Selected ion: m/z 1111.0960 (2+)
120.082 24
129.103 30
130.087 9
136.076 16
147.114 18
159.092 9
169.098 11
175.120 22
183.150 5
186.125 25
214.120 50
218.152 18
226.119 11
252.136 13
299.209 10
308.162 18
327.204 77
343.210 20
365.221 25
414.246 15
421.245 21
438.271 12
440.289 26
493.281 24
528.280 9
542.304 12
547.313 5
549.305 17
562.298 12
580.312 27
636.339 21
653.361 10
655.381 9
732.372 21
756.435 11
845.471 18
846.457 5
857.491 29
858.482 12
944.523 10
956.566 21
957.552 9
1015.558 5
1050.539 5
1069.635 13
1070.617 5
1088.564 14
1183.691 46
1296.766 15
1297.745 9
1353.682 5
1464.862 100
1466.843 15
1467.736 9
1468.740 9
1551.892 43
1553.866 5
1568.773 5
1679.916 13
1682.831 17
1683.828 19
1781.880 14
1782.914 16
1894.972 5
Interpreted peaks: 147.114 (y1 +K), 218.152 (y2 +A), 365.221 (y3 +F), 528.280 (y4 +Y), 732.372 (y6 +GF), 845.471 (y7 +I), 944.523 (y8 +V), 1015.558 (y9 +A), 1353.682 (y13), 1467.736 (y14 +N), 1568.773 (y15 +T), 1682.831 (y16 +N), 1781.880 (y17 +V), 1894.972 (y18 +I), 214.120 (b2 +NV), 327.204 (b3 +L), 440.289 (b4 +I), 129.103 (y1-18), 130.087 (y1-17), 186.125 (a2), 299.209 (a3), 120.082 (F immonium), 136.076 (Y immonium), 1468.740 (y14 iso1), 1683.828 (y16 iso1)
Suggested sequence: NVLIVNTNSGGHAVIGFYFAK
Chance of being right: 99%
Mods: none
Intensity explained: 41%
Bond coverage: 15 of 20
Measured neutral mass: 2220.177 Da

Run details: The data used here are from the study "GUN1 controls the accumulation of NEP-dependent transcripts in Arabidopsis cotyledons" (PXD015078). Derived from Arabidopsis thaliana. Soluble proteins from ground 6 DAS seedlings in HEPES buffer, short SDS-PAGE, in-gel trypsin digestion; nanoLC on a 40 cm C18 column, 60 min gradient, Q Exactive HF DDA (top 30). The sample: strain: Col-0; genotype: wild type; material: seedlings (cotyledons); treatment: none (no lincomycin); time: 6 days after sowing; extract: soluble protein fraction. Proteins were digested with trypsin.